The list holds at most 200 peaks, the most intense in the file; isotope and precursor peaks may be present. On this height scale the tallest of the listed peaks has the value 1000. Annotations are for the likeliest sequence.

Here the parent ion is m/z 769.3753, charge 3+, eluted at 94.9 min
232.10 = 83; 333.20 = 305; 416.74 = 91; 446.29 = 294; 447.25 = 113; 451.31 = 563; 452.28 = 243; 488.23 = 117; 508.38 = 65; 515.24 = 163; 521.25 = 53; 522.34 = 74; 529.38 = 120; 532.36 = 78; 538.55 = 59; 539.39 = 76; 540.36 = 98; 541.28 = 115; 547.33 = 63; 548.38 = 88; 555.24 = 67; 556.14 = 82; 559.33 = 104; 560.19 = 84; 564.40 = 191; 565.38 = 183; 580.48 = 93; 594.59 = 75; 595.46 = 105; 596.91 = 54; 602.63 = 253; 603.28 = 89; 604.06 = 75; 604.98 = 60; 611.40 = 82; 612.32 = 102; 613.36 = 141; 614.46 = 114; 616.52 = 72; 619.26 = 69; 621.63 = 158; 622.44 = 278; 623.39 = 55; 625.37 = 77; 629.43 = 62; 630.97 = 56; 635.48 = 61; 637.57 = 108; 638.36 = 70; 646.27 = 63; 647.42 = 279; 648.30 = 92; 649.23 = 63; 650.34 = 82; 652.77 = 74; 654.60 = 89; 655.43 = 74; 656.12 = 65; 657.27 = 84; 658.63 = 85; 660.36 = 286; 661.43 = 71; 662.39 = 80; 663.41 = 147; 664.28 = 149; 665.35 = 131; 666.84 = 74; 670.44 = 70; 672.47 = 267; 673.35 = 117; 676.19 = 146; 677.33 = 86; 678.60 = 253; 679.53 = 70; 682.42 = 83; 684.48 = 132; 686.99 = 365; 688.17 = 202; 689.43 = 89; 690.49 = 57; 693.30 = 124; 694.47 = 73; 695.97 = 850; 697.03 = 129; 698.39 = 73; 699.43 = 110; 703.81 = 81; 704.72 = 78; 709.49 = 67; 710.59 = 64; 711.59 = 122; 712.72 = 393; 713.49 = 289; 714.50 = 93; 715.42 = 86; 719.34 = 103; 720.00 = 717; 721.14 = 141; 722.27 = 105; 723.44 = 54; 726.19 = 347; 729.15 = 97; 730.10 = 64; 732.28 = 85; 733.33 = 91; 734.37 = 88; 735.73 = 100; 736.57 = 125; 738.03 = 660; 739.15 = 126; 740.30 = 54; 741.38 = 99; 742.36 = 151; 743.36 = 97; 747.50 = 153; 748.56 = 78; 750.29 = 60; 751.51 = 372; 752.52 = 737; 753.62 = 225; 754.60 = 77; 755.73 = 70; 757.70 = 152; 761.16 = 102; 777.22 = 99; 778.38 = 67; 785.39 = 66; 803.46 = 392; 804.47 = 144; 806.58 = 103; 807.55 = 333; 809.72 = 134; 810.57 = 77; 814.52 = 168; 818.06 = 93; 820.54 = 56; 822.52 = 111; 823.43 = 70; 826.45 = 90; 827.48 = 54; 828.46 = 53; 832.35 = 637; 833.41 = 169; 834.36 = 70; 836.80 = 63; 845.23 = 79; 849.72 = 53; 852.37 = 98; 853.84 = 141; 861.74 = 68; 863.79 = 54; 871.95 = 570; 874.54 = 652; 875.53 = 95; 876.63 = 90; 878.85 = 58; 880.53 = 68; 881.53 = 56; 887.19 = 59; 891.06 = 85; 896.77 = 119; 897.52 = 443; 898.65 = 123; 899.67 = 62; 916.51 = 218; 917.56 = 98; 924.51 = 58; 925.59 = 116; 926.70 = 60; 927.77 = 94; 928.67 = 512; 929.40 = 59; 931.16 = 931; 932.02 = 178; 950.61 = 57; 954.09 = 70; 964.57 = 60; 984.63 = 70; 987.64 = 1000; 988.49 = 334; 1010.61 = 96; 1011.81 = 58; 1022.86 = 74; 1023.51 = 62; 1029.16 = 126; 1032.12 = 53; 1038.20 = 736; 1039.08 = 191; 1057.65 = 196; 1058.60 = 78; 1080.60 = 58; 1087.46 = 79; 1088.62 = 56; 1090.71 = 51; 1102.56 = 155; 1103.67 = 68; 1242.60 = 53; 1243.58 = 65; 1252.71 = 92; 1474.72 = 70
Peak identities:
232.10	y(2) +GR
333.20	y(3) +T
446.29	y(4) +L
559.33	y(5) +L
803.46	y(7) +DE
916.51	y(8) +I
1102.56	y(10) +DA
625.37	y(11)(2+) +F
689.43	y(12)(2+) +Q
1474.72	y(13) +P
738.03	y(13)(2+)
818.06	y(14)(2+) +C(+57.02)
832.35	b(4)
929.40	b(5) +P
660.36	b(8)(2+) +QFD
695.97	b(9)(2+) +A
752.52	b(10)(2+) +I
874.54	b(12)(2+) +DE
931.16	b(13)(2+) +L
1038.20	b(15)(2+) +LT
670.44	y(6)-H2O
785.39	y(7)-H2O
686.99	b(9)-H2O(2+)
987.64	b(14)(2+) or y(9)
447.25	y(4) isotope
804.47	y(7) isotope
833.41	b(4) isotope
917.56	y(8) isotope
1103.67	y(10) isotope
Top candidate: (+304.21)-M(+15.99)GYC(+57.02)PQFDAIDELLTGR
Probability correct: 0.99
Next best: none close
Chemical formula: C94[13C]7H157N23[15N]2O32S2; Monoisotopic mass: 2305.1043 Da; Mass error: -0.1 ppm; Explained intensity: 32%; Backbone bonds with an ion: 12 of 16; Organism: Homo sapiens; Order taken from the database: M1-Y3, D11-E12, G16-R17

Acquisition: The sample comes from Homo sapiens. Conditions of this sample: material: retina (macular punch inferior to fovea); mixed in multiplex: post-mortem interval 12 h and 18 h, 7 donors; fraction: high pH fraction 26% acetonitrile. The proteins had been digested by trypsin. The measurements used Orbitrap Eclipse as the mass spectrometer and CID for fragmentation. Fragment masses are of low resolution, good to about 0.5 m/z.